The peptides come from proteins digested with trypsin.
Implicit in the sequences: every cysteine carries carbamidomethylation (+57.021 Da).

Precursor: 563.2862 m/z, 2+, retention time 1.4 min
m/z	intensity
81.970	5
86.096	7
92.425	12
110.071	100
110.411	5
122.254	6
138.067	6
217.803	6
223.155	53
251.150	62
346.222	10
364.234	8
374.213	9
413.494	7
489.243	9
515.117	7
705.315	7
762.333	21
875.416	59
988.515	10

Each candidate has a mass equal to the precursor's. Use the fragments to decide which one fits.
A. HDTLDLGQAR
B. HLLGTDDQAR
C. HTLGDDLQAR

HLLGTDDQAR, listed as B. The number of matched b and y ions is 2 for A, 8 for B and 2 for C.

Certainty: secure
Peaks accounted for: 86.096 = immonium L/I, 110.071 = immonium H, 223.155 = a2, 251.150 = b2, 346.222 = b3-H2O, 364.234 = b3, 374.213 = y3, 489.243 = y4, 705.315 = y6, 762.333 = y7, 875.416 = y8, 988.515 = y9